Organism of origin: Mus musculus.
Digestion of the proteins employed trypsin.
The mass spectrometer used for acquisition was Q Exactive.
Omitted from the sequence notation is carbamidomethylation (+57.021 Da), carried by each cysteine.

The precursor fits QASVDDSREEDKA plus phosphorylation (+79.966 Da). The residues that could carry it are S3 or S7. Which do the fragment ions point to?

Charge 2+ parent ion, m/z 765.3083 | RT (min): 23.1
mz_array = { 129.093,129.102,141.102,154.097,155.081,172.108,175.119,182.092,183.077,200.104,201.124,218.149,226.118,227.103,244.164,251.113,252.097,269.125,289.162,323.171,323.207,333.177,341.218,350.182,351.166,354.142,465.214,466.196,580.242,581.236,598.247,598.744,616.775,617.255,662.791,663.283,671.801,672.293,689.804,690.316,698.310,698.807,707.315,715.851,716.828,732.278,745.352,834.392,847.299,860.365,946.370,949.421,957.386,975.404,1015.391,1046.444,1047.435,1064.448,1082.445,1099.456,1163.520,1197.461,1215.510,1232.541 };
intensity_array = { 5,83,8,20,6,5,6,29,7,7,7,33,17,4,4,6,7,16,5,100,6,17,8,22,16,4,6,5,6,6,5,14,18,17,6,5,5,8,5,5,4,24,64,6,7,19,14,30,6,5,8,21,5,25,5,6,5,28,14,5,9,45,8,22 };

Ion evidence (y7 at 834.392, y8 at 949.421 and y9 at 1064.448) fits S3, not S7. Modified at S3: QAS[Phospho]VDDSREEDKA.

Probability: 99%
Interpreted peaks:
1197.461  b10
218.149  y2
834.392  y7
182.092  b2-H2O
1064.448  y9
1232.541  y11-H3PO4
949.421  y8
616.775  y11-H3PO4++
333.177  y3
269.125  b3-H3PO4
1163.520  y10
201.124  y2-NH3
200.104  b2
183.077  b2-NH3
1046.444  y9-H2O
1047.435  y9-NH3
671.801  b12-H3PO4++
1099.456  b10-H3PO4
598.247  b6-H3PO4
172.108  a2